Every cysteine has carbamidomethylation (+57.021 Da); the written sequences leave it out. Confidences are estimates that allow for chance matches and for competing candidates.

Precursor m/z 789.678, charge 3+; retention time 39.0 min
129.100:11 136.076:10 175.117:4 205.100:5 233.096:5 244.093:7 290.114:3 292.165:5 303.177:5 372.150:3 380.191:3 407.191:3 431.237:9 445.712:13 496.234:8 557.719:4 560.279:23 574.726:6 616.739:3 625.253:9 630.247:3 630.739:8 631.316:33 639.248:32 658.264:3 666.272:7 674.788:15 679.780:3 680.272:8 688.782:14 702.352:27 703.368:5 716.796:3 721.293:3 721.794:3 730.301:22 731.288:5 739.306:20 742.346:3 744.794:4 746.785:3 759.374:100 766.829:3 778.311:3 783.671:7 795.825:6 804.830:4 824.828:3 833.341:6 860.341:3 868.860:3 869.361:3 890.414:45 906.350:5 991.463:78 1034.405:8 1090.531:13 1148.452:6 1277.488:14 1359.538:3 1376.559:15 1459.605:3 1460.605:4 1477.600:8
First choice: YKDSN(-17.03)EGEQNEVTMGAAEQQR
How sure: 60%
Alternatives: YKDSNEGEQ(-17.03)NEVTMGAAEQQR [5%]
The doubt is over which residue is modified.
Observed mass: 2366.012 Da
Assigned peaks, taking the likeliest candidate:
136.076 → Imm-Y
175.117 → y_1+
205.100 → int(TM-CO)
233.096 → int(TM)
244.093 → int(NE)
290.114 → int(TMG)
292.165 → b_2+
303.177 → y_2+
372.150 → int(EQN)
380.191 → y_7++
407.191 → b_3+
431.237 → y_3+
445.712 → y_8++
496.234 → y_9++
560.279 → y_4+
574.726 → b_10++
630.247 → b_11-H2O++
630.739 → b_11-NH3++
631.316 → y_5+
639.248 → b_11++
679.780 → b_12-H2O++
680.272 → b_12-NH3++
688.782 → b_12++
702.352 → y_6+
730.301 → b_13-H2O++
739.306 → b_13++
742.346 → y_7-NH3+
759.374 → y_7+
783.671 → precursor-H2O+++
795.825 → b_14-H2O++
804.830 → b_14++
824.828 → b_15-NH3++
833.341 → b_15++
860.341 → b_16-NH3++
868.860 → b_16++
869.361 → b_16++ M+1
890.414 → y_8+
906.350 → b_8+
991.463 → y_9+
1034.405 → b_9+
1090.531 → y_10+
1148.452 → b_10+
1277.488 → b_11+
1359.538 → b_12-NH3+
1376.559 → b_12+
1459.605 → b_13-H2O+
1460.605 → b_13-H2O+ M+1
1477.600 → b_13+

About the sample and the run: Species of origin: Schizosaccharomyces pombe. Sample conditions: strain: h- cwf28-TAP::KanMX4; genotype: Cwf28 C-terminally TAP-tagged; material: tandem affinity purification eluate from cells; treatment: bait: Cwf28-TAP; medium: YE + 5S, 32 °C; extract: tandem affinity purification, tryptic digest. enzyme=trypsin. Mass spectrometer LTQ Orbitrap Elite, fragmentation HCD.